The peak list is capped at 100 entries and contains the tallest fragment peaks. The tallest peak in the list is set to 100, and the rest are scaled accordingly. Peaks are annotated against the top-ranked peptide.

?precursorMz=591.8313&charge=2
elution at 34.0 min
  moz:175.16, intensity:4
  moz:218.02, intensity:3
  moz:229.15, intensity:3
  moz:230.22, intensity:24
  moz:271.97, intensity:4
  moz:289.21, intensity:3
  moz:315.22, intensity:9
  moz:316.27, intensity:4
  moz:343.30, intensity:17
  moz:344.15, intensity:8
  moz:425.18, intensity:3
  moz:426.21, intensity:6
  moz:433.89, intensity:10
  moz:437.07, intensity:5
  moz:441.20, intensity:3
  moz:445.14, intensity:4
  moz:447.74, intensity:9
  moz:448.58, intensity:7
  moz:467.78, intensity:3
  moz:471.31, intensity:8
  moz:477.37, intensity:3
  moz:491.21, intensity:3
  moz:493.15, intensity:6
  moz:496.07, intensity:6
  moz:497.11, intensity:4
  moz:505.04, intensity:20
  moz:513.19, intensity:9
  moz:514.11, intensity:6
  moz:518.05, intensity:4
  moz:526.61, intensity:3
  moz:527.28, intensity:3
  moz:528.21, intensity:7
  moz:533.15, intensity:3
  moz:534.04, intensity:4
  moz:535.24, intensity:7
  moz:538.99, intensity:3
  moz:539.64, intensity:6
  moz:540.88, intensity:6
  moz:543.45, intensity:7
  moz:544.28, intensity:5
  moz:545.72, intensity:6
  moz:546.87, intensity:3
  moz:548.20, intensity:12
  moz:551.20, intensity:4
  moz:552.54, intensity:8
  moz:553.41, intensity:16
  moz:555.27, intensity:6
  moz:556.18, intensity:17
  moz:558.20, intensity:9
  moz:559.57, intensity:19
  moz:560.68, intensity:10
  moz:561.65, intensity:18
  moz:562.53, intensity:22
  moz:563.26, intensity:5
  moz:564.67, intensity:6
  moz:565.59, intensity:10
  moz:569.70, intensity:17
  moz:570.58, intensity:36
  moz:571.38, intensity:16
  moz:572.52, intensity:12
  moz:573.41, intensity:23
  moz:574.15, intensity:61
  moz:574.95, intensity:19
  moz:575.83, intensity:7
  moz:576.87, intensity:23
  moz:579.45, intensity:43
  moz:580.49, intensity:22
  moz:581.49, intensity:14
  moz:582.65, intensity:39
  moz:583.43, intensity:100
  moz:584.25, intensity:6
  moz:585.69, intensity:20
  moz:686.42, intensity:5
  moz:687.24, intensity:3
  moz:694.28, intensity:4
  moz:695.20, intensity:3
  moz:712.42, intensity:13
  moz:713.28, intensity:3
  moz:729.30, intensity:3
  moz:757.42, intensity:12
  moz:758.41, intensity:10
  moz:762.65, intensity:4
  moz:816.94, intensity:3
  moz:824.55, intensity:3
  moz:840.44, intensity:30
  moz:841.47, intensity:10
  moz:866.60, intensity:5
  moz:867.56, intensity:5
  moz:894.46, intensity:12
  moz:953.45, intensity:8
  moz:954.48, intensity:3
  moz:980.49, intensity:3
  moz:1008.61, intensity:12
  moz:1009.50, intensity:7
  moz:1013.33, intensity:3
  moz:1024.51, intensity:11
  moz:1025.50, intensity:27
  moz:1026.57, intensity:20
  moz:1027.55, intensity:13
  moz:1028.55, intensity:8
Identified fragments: y1 at 175.16, y2 at 289.21, y3 at 426.21, y6 at 712.42, y7 at 840.44, b1 at 343.30, b2 at 471.31, b4 at 686.42, b5 at 757.42, b6 at 894.46, b7 at 1008.61, y6-H2O at 694.28, b3-NH3 at 555.27, a1 at 315.22, precursor-H2O(2+) at 582.65, y6 iso1 at 713.28, y7 iso1 at 841.47, b7 iso1 at 1009.50
Best candidate: (tmt)-LQTNAHNR
Est. probability: 99%
Mods: a TMT 6/10/11-plex tag on the N-terminus | Elemental formula: C46[13C]4H84N17[15N]O15 | Calculated monoisotopic mass: 1181.6468 Da | Precursor error: +1.0 ppm | Share of listed intensity explained: 18% | Backbone bonds with an ion: 6 of 7 | Protein's organism: Homo sapiens | Precursor neutral mass: 1181.648 Da

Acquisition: Derived from Homo sapiens. Reduction with DTT, chloroacetamide alkylation, trypsin digestion, C18 desalting, TMT10plex labeling, pooled, high-pH reversed-phase fractionation into 8 fractions; nano-LC C18 50 cm, Orbitrap Fusion, multinotch SPS-MS3 quantitation. The protease here was trypsin. Peptides were fragmented with CID and the spectra were recorded on Orbitrap Fusion. Low-resolution MS/MS; allow 0.5 m/z on fragment masses.